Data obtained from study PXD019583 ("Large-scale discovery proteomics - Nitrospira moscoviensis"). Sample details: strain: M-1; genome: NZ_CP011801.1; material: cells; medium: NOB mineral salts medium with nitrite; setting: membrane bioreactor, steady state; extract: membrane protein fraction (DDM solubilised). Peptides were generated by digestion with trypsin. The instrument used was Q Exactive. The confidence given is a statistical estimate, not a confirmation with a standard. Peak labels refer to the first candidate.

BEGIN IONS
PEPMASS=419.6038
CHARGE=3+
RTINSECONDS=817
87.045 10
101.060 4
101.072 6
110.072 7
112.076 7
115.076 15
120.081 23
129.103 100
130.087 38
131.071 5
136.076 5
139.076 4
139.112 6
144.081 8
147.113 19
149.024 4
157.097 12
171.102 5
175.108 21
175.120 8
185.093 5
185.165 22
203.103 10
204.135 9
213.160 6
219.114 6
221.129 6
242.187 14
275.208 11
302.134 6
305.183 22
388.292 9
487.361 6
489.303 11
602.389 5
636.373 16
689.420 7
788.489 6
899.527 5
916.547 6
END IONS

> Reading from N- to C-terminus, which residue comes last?
K = lysine.

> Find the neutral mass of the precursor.
1255.790 Da, i.e. (m/z − 1.00728) × 3.

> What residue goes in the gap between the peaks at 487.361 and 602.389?
Between the peaks lies a gap of 115.028, matching aspartate (D), for which the residue mass is 115.027.

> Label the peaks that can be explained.
147.113 -> y1 | 275.208 -> y2 | 388.292 -> y3 | 487.361 -> y4 | 602.389 -> y5 | 689.420 -> y6 | 788.489 -> y7 | 916.547 -> y8 | 213.160 -> b2 | 129.103 -> y1-H2O | 130.087 -> y1-NH3 | 899.527 -> y8-NH3 | 185.165 -> a2 | 302.134 -> int(VSD) | 101.072 -> imm(Q)

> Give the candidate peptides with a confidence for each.
VLKQVSDVLKK
Confidence: 0.99

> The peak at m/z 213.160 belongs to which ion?
Assignment for m/z 213.160: b2, i.e. the first 2 residues (VL), charge 1+.